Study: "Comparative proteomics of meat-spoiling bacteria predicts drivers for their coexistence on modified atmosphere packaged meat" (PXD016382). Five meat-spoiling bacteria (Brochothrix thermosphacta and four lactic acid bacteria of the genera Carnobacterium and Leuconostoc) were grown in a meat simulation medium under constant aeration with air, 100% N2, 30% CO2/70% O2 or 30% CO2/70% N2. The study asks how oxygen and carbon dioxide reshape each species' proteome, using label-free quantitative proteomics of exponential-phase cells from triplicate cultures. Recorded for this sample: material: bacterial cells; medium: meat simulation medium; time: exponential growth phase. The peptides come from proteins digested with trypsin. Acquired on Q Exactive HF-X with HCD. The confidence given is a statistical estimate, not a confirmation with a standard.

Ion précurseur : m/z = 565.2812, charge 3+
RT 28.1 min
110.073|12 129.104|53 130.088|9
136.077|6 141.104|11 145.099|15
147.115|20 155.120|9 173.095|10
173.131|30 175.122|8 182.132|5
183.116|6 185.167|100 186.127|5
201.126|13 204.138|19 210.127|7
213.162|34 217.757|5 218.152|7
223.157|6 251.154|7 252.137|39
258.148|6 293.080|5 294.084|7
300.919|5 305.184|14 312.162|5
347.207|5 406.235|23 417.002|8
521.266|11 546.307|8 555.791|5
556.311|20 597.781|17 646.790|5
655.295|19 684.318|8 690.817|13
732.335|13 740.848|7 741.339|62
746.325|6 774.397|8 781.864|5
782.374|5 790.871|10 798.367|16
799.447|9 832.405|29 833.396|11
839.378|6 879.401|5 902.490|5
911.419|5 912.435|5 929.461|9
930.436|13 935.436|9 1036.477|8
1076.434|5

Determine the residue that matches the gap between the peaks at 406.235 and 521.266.
The spacing of 115.031 matches asparagine (N) with deamidation, whose residue mass is 115.027.

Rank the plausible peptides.
IVTADGTTHNYN[Deamidated]TTGK
Est. probability: 95%
Next best: -

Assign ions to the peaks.
immonium H 110.073, y1-H2O 129.104, y1-NH3 130.088, immonium Y 136.077, TA-CO internal 145.099, y1 147.115, TA internal 173.095, VT-CO internal 173.131, VT-H2O internal 183.116, a2 185.167, y2-H2O 186.127, VT internal 201.126, y2 204.138, b2 213.162, y3 305.184, y4 406.235, y5 521.266, y11^2 597.781, y12-NH3^2 646.790, y12^2 655.295, y6 684.318, y13^2 690.817, y14-H2O^2 732.335, y14^2 741.339, y15-H2O^2 781.864, y15-NH3^2 782.374, y15^2 790.871, y7 798.367, y8 935.436, y9 1036.477

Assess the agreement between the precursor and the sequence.
Error in ppm: +15.5 (calculated m/z 565.2724).

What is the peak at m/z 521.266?
The ion y5 accounts for m/z 521.266: the last 5 residues (NTTGK), charge 1+.

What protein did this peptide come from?
Penicillin-binding protein (KII88_04440, A0AB35FZD1, Leuconostoc gelidum), residues 536 to 551; it is shared, with other genes numbering 2.